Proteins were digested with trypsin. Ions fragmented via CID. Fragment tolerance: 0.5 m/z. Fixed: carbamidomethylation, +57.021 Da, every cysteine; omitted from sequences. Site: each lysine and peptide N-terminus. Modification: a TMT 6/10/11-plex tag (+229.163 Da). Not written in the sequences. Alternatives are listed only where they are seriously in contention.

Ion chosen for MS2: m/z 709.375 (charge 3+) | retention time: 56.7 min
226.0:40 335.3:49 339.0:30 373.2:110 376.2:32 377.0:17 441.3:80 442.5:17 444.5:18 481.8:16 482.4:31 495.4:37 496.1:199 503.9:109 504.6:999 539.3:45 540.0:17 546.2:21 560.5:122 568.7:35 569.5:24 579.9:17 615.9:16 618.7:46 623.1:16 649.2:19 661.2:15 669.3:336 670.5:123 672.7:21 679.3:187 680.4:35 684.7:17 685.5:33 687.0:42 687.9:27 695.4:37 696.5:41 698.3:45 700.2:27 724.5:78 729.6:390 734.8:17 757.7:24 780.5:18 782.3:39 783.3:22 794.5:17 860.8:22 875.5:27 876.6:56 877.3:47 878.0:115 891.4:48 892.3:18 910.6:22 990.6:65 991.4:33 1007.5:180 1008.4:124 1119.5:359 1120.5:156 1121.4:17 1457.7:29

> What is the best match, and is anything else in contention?
SQSFPDVEPQLPQAPTR (99%)

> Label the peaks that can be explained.
y(9)²⁺ at 504.6, b(11)²⁺ at 729.6, b(8) at 1119.5, y(6) at 669.3, b(7)²⁺ or y(9)-NH3²⁺ at 496.1, b(4) at 679.3, y(9) at 1007.5, b(8) M+1 at 1120.5, y(9) M+1 at 1008.4, y(6) M+1 at 670.5, b(8)²⁺ or y(10)-NH3²⁺ at 560.5, y(3) at 373.2, y(13)²⁺ at 724.5, b(7) at 990.6, y(6)²⁺ at 335.3, b(6) at 891.4, y(7) at 782.3, y(9)-H2O²⁺ at 495.4, y(10)²⁺ at 568.7, b(4) M+1 at 680.4, b(11) at 1457.7, y(7) M+1 at 783.3, b(6) M+1 at 892.3

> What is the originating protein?
Tensin-1 (Tns1, E9Q0S6, Mus musculus), residues 790 to 806.